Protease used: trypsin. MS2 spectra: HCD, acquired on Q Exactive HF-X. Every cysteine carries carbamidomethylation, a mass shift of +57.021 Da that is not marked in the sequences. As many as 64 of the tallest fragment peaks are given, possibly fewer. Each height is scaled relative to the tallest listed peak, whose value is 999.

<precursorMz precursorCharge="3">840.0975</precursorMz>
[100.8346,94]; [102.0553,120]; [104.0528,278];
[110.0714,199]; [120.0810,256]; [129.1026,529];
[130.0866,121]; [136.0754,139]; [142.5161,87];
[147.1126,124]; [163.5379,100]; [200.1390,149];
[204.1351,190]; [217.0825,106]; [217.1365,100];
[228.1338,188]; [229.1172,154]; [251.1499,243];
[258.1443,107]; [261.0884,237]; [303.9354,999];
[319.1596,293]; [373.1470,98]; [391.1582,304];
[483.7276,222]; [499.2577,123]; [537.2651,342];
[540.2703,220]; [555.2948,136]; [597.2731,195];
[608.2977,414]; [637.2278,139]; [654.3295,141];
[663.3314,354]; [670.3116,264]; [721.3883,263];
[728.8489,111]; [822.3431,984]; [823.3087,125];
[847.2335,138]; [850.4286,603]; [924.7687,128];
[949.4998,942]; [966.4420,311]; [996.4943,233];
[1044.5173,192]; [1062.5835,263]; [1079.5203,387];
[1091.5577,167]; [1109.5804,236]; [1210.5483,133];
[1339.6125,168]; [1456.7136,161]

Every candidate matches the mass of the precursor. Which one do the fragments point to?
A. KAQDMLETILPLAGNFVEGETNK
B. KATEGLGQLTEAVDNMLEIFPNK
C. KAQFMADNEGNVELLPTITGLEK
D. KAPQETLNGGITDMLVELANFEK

D, peptide KAPQETLNGGITDMLVELANFEK.

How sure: very strong
Annotation:
102.0553 imm E
104.0528 imm M
120.0810 imm F
129.1026 y1-18
130.0866 y1-17
147.1126 y1
200.1390 b2
228.1338 int(GGI)
258.1443 y2-18
373.1470 int(NFE-18)
391.1582 int(NFE)
537.2651 y4
555.2948 b11^2+
608.2977 y5
654.3295 b13-18^2+
663.3314 b13^2+
721.3883 y6
728.8489 b14^2+
850.4286 y7
949.4998 y8
996.4943 b10
1062.5835 y9
1109.5804 b11
1456.7136 b14